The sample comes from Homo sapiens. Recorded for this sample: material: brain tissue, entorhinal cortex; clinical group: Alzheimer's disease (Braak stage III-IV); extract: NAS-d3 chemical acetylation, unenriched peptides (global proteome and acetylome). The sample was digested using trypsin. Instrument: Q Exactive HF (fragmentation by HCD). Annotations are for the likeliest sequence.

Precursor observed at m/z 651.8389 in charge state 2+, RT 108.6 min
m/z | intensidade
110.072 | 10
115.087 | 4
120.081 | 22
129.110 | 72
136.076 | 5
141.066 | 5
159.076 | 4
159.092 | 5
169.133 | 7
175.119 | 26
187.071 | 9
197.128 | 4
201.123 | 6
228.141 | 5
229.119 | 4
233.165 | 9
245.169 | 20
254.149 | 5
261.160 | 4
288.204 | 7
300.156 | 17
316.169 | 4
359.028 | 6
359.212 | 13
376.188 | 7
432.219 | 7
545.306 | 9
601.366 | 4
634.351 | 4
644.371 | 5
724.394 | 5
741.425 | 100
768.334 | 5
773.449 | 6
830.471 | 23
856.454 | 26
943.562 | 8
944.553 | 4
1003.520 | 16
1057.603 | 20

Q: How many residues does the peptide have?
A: Its length is 11 residues.

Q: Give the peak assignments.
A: 120.081 (Imm-F), 159.076 (a2+), 169.133 (internal PV-CO), 175.119 (y1+), 187.071 (b2+), 197.128 (internal PV), 201.123 (internal DL-CO), 229.119 (internal DL), 233.165 (internal LF-CO), 261.160 (internal LF), 300.156 (b3+), 376.188 (internal DLF), 432.219 (y3+), 545.306 (y4+), 644.371 (y5+), 724.394 (y6-NH3+), 741.425 (y6+), 856.454 (y7+), 1003.520 (y8+)

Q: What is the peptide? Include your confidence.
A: {"ADLFDPVIQER": 0.99}

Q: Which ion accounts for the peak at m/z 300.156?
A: Peak m/z 300.156 -> b3+: the first 3 residues (ADL), charge 1+.

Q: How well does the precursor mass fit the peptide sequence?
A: The theoretical value, m/z 651.8381, yields a relative error of +1.3 ppm.